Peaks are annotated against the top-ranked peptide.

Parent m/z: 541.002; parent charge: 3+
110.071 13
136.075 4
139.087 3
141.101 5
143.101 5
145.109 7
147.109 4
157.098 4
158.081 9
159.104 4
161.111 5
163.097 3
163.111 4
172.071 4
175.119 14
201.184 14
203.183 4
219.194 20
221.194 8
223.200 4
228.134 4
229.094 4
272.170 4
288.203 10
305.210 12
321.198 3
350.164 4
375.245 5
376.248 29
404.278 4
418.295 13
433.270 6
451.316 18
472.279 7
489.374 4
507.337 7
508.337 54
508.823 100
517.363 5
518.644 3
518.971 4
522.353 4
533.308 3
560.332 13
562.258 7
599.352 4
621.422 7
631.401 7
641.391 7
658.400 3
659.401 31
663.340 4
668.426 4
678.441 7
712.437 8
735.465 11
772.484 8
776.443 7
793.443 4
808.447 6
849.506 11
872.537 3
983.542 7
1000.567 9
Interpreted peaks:
451.316  y1
508.337  y2
621.422  y3
678.441  y4
735.465  y5
849.506  y6
376.248  b1
560.332  b3
659.401  b4
772.484  b5
1000.567  b8
641.391  b4-18
983.542  b8-17
631.401  a4
228.134  internal-GGL
229.094  internal-NGG
305.210  cleaved tag
Top hit: [iTRAQ8plex]-APSVLNGGLGK[iTRAQ8plex] 0.99
Elemental formula: C58[13C]14H125N19[15N]2O20 | Backbone bonds with an ion: 9 of 10 | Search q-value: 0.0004 | Protein match: Protein fucoxanthin chlorophyll a/c protein (Lhcr10, B7GCV9) | Species: Phaeodactylum tricornutum | Residues whose order the peaks leave open: P2-S3

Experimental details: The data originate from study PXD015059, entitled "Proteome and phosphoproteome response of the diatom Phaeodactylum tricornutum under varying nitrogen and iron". The sample under study is from Phaeodactylum tricornutum. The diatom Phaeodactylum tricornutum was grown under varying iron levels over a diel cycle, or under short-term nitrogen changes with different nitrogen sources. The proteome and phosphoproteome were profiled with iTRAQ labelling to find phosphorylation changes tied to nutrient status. The sample: material: cells. Peptides were generated by digestion with trypsin. Instrument | LTQ Orbitrap Velos.